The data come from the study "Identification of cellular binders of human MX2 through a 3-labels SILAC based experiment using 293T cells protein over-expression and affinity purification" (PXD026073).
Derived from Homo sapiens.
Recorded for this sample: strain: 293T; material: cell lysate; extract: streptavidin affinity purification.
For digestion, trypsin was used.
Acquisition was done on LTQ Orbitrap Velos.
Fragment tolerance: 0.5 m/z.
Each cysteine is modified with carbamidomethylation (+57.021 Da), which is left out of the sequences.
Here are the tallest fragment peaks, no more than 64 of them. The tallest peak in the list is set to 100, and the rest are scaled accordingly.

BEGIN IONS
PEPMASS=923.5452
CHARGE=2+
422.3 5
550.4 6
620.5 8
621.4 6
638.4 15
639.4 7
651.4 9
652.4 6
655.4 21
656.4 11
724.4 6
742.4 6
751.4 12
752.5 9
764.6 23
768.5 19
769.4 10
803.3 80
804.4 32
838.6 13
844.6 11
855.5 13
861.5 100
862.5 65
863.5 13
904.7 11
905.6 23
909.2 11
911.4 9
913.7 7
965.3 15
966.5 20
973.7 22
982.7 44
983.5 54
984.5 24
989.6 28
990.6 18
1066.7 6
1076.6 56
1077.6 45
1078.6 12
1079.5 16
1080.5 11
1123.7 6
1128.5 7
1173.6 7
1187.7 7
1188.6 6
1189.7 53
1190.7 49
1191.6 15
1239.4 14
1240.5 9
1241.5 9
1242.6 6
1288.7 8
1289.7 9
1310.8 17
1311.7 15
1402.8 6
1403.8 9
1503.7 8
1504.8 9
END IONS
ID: LQVTNVLSQPLTQATVK[Label:13C(6)] (0.65); else something else (0.35)
Identified fragments:
803.3,y15^2
983.5,b9
984.5,b9 M+1
973.7,y9-H2O
655.4,b6
966.5,b9-NH3
768.5,b7
638.4,b6-NH3
855.5,b8
838.6,b8-NH3
751.4,b7-NH3
656.4,b6 M+1
769.4,b7 M+1
639.4,b6-NH3 M+1
1173.6,y11-H2O